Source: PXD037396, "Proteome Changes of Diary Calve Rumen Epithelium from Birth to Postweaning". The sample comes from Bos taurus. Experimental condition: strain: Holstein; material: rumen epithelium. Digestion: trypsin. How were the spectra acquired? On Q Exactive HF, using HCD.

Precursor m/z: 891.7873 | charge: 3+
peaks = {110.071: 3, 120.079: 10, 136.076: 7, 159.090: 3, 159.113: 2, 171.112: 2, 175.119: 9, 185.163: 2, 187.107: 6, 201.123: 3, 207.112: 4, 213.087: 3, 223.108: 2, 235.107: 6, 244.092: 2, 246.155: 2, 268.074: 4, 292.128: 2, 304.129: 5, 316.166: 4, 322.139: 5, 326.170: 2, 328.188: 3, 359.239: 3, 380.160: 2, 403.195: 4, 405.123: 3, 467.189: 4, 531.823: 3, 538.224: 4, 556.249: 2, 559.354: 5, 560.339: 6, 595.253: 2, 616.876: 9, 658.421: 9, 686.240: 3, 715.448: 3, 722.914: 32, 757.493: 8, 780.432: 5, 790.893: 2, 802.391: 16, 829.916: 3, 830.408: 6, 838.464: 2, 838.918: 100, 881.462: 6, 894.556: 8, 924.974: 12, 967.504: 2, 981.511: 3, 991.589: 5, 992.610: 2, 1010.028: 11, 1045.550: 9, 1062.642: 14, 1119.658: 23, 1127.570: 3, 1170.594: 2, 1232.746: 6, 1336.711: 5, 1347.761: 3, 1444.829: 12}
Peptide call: VSFSYAGLSSDDPDLGPAHVVTVIAR (prob. 0.99)
PTMs: none
Calculated mass: 2672.3446 Da
Source protein: Transmembrane protein 43 (TMEM43, A0AAA9S182)
Location: 283-308
Taxon: Bos taurus
Observed mass: 2672.340 Da
Order not fixed by the main ion series: V1-S2, S4-Y5, S10-D11, P17-A18, T22-V23
Marked peaks: imm H (110.071), imm F (120.079), imm Y (136.076), a2 (159.113), int GL (171.112), y1 (175.119), b2 (187.107), int LS (201.123), int SF-CO (207.112), int DP (213.087), int SF (235.107), y2 (246.155), int YAG (292.128), int SFS-H2O (304.129), b3-H2O (316.166), int SFS (322.139), int PDL (326.170), y3 (359.239), b4-H2O (403.195), int SSDD (405.123), y10^2 (531.823), y5 (559.354), y11^2 (560.339), y12^2 (616.876), y6 (658.421), y14^2 (722.914), y7 (757.493), y15^2 (780.432), y17^2 (881.462), y8 (894.556), y18^2 (924.974), y19^2 (981.511), y20^2 (1010.028), y21^2 (1045.550), y10 (1062.642), y11 (1119.658), y23^2 (1170.594), y12 (1232.746), y13 (1347.761), y14 (1444.829)